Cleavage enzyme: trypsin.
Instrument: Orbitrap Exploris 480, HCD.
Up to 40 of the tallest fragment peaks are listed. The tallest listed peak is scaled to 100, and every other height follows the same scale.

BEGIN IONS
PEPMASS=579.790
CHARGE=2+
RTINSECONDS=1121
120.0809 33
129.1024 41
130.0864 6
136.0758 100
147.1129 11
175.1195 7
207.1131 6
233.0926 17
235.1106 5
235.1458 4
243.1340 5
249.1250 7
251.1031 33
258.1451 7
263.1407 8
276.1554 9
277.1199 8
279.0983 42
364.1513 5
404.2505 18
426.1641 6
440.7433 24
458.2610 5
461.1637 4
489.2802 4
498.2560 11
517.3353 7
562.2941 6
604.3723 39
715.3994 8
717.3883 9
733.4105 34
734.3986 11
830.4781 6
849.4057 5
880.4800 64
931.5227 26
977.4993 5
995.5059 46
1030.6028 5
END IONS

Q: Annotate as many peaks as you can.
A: {"y_1 +K": 147.1129, "y_2 +E": 276.1554, "y_3 +K": 404.2505, "y_4 +I": 517.3353, "y_5 +S": 604.3723, "y_6 +E": 733.4105, "y_7 +F": 880.4800, "y_7++": 440.7433, "y_8 +D": 995.5059, "y_8++": 498.2560, "b_2 +YD": 279.0983, "b_3 +F": 426.1641, "y_1-H2O": 129.1024, "y_1-NH3": 130.0864, "y_2-H2O": 258.1451, "y_6-H2O": 715.3994, "y_8-H2O": 977.4993, "a_2": 251.1031, "internal FE-CO": 249.1250, "internal FE": 277.1199, "internal FES": 364.1513, "internal ESIK": 458.2610, "F immonium": 120.0809, "Y immonium": 136.0758}

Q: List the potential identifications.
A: YDFESIKEK [confident, 99%]

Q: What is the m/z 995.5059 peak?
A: What appears at m/z 995.5059 is y_8, namely the last 8 residues (DFESIKEK), charge 1+.

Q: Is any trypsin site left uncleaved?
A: After K7; 1 in total.

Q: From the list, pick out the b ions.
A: b2 and b3.

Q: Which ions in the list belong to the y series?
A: y1, y2, y3, y4, y5, y6, y7 and y8.